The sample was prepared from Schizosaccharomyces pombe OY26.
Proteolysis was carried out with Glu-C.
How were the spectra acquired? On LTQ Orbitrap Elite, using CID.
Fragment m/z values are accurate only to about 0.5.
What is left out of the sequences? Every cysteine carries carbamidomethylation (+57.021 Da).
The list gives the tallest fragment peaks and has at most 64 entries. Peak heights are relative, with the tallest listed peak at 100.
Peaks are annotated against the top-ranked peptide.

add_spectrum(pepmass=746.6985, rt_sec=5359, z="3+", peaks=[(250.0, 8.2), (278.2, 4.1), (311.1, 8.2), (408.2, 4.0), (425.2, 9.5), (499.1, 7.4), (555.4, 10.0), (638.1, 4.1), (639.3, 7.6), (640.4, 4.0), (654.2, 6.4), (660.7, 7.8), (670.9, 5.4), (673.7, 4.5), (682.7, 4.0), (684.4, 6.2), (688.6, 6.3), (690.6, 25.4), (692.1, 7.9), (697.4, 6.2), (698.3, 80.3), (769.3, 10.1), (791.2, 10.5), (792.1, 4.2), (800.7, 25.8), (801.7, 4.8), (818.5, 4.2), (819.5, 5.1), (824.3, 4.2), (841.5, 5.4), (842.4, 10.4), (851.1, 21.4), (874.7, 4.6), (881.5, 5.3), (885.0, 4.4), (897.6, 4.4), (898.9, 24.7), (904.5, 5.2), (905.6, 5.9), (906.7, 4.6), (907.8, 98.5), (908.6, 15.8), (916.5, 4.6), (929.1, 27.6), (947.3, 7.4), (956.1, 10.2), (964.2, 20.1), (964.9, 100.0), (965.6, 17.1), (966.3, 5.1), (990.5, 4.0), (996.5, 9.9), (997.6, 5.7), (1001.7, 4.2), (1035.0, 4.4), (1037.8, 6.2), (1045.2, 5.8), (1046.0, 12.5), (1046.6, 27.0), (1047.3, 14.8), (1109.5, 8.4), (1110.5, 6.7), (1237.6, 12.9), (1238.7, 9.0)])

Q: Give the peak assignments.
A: y_2 at 311.1; y_3-NH3 at 408.2; y_3 at 425.2; b_9++ at 555.4; y_5 at 639.3; y_5 M+1 at 640.4; b_5 at 654.2; b_6 at 769.3; b_13++ at 800.7; b_14-NH3++ or b_14-H2O++ at 842.4; b_14++ at 851.1; b_15-NH3++ or b_15-H2O++ at 898.9; b_15++ at 907.8; y_15++ at 956.1; b_16++ at 964.9; b_8 at 996.5; b_8 M+1 at 997.6; b_17++ at 1046.0; b_9 at 1109.5; b_9 M+1 at 1110.5; b_10 at 1237.6; b_10 M+1 at 1238.7

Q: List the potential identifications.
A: GNRYYDQVLQKSFTINYE
Confidence in the match: confident, 99%

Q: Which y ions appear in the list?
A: y2, y3, y5 and y15.

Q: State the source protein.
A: F-actin-capping protein subunit alpha (acp1, Q10434), residues 69 to 86.